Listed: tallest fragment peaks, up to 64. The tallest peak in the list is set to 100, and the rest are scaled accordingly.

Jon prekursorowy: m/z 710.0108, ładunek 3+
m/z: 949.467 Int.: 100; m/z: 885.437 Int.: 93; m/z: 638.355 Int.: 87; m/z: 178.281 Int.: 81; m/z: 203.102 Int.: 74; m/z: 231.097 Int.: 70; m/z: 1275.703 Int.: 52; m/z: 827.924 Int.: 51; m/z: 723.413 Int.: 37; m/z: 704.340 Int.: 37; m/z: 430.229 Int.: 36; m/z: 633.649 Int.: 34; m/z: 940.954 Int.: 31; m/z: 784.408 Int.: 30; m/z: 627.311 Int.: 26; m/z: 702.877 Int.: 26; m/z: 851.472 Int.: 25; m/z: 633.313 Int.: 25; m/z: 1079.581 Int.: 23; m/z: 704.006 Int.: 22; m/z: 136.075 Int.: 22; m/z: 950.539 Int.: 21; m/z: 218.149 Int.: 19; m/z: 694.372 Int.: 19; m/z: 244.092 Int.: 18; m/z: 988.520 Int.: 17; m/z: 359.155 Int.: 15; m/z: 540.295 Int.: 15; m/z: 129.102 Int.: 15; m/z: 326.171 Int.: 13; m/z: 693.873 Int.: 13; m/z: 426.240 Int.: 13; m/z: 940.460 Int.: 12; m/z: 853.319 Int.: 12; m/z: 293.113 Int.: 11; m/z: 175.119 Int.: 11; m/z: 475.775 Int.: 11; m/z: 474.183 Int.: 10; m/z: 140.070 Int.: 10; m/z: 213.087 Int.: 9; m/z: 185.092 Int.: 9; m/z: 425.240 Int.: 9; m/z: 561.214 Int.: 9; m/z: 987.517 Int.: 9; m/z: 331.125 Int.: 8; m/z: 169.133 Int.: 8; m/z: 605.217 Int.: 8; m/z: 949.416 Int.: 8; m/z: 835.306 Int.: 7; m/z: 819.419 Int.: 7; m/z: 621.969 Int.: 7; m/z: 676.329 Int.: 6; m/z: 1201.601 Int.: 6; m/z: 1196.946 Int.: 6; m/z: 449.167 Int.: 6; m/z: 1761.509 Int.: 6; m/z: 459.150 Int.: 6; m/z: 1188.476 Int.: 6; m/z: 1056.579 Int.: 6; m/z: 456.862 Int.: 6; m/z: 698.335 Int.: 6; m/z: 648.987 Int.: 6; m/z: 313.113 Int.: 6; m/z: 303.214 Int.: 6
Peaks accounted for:
y(1)+ +R 175.119
y(2)+ +K 303.214
y(6)+ 723.413
y(7)+ +Q 851.472
y(7)++ 426.240
y(8)+ +V 950.539
y(8)++ 475.775
y(9)+ +E 1079.581
y(9)++ 540.295
y(11)+ +PV 1275.703
y(11)++ 638.355
y(12)++ +E 702.877
y(13)++ +Y 784.408
y(14)++ +S 827.924
y(15)++ +D 885.437
y(16)++ +Q 949.467
y(16)+++ 633.313
y(17)+++ +E 676.329
b(2)+ +TE 231.097
b(3)+ +Q 359.155
b(4)+ +D 474.183
b(5)+ +S 561.214
b(7)+ +YE 853.319
y(12)-H2O++ 693.873
y(14)-NH3++ 819.419
y(16)-H2O++ 940.460
y(16)-NH3++ 940.954
b(2)-H2O+ 213.087
b(7)-H2O+ 835.306
a(2)+ 203.102
parent-H2O+++ 704.006
parent-NH3+++ 704.340
int(QD) 244.092
int(YE) 293.113
int(QDS-H2O) 313.113
int(EPV) 326.171
int(QDS) 331.125
int(PVEV) 425.240
imm Y 136.075
y(16)+++ 13C 633.649
y(12)-H2O++ 13C 694.372
ID: TEQDSYEPVEVQGLSYKR, probability 0.99
Modifications: none | Chemical formula: C92H142N24O34 | Calculated mass: 2127.0120 Da | Error: -0.7 ppm | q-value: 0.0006 | Protein match: Uncharacterized peptidase YuxL (yuxL, P39839) | Residues: 141-158 | Residues the ladder does not order: P8-V9, G13-Y16

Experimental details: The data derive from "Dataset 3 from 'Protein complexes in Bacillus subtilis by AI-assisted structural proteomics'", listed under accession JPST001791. Sample species: Bacillus subtilis subsp. subtilis str. 168. Sample conditions: strain: 168; material: cells, soluble proteome; treatment: in-cell crosslinking with DSSO; extract: crosslinked peptides enriched by cation exchange and size exclusion chromatography. Enzymatic digestion was performed using trypsin. The data come from Orbitrap Fusion Lumos.